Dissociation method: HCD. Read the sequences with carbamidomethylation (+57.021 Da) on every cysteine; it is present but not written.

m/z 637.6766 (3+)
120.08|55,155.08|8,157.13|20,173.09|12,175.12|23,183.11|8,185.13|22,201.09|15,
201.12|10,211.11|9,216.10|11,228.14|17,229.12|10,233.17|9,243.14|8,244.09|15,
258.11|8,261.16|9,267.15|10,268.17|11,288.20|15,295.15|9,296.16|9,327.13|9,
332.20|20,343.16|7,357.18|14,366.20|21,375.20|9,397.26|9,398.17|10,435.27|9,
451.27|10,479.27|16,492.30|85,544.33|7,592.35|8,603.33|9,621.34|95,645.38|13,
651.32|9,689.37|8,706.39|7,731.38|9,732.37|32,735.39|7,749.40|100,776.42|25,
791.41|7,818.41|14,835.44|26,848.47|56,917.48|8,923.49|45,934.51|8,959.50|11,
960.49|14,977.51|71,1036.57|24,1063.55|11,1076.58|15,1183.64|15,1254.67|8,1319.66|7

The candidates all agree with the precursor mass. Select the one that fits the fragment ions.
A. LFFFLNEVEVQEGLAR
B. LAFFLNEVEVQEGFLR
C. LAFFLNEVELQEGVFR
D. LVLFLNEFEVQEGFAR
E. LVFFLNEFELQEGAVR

The answer is B. Count the b and y ions that match: 2 for A, 19 for B, 14 for C, 1 for D and 1 for E.

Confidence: 99%
Ion assignments:
* 120.08 = imm(F)
* 157.13 = a2
* 175.12 = y1
* 185.13 = b2
* 201.12 = int EV-CO
* 211.11 = int EV-H2O
* 216.10 = int NE-CO
* 228.14 = int LN
* 229.12 = int EV
* 233.17 = int FL-CO
* 244.09 = int NE
* 258.11 = int QE
* 261.16 = int FL
* 267.15 = int FF-CO
* 288.20 = y2
* 295.15 = int FF
* 332.20 = b3
* 343.16 = int NEV
* 357.18 = int LNE
* 366.20 = y6-H2O^2+
* 375.20 = y6^2+
* 435.27 = y3
* 451.27 = a4
* 479.27 = b4
* 492.30 = y4
* 592.35 = b5
* 603.33 = y5-H2O
* 621.34 = y5
* 689.37 = b6-NH3
* 706.39 = b6
* 731.38 = y6-H2O
* 732.37 = y6-NH3
* 749.40 = y6
* 818.41 = b7-NH3
* 835.44 = b7
* 848.47 = y7
* 917.48 = b8-NH3
* 934.51 = b8
* 959.50 = y8-H2O
* 960.49 = y8-NH3
* 977.51 = y8
* 1063.55 = b9
* 1076.58 = y9
* 1319.66 = y11
Another precursor seems to contribute: EAIESGAAFLFMTFHLK, 3+, precursor 638.00. Ions: b2 201.09, y3 397.26, y4 544.33, y5 645.38, y6 776.42, y7 923.49, y8 1036.57, y9 1183.64, y10 1254.67